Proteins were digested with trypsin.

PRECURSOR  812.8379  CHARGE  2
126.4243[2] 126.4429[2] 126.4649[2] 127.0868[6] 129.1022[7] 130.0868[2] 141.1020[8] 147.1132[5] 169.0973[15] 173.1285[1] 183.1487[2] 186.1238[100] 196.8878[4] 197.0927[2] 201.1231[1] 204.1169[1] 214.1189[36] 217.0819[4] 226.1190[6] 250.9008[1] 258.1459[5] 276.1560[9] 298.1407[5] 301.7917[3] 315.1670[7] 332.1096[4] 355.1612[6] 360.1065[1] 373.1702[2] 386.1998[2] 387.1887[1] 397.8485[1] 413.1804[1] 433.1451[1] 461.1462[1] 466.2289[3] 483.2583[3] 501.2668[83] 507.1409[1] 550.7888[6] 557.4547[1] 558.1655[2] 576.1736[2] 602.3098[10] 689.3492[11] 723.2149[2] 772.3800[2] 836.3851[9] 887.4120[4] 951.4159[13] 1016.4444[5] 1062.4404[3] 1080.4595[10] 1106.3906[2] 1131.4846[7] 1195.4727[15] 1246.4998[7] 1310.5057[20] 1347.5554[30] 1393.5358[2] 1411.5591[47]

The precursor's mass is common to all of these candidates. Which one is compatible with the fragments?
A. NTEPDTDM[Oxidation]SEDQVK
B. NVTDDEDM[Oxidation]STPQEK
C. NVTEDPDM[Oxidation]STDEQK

The peptide is NVTDDEDM[Oxidation]STPQEK (B). Totals of matched b and y ions: 1 for A, 13 for B and 5 for C.

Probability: 99%
Matched peaks: 147.1132 is y1, 276.1560 is y2, 501.2668 is y4, 602.3098 is y5, 689.3492 is y6, 836.3851 is y7, 951.4159 is y8, 1080.4595 is y9, 1195.4727 is y10, 1310.5057 is y11, 1411.5591 is y12, 214.1189 is b2, 315.1670 is b3, 129.1022 is y1-H2O, 130.0868 is y1-NH3, 258.1459 is y2-H2O, 386.1998 is y3-H2O, 387.1887 is y3-NH3, 483.2583 is y4-H2O, 772.3800 is y7-CH4SO, 887.4120 is y8-CH4SO, 1062.4404 is y9-H2O, 1131.4846 is y10-CH4SO, 1347.5554 is y12-CH4SO, 1393.5358 is y12-H2O, 197.0927 is b2-NH3, 298.1407 is b3-NH3, 1106.3906 is b10-H2O, 186.1238 is a2, 173.1285 is VT-CO internal, 201.1231 is VT internal, 217.0819 is TD internal, 226.1190 is PQ internal, 332.1096 is TDD internal, 355.1612 is PQE internal, 360.1065 is DDE internal, 507.1409 is DEDM[Oxidation] internal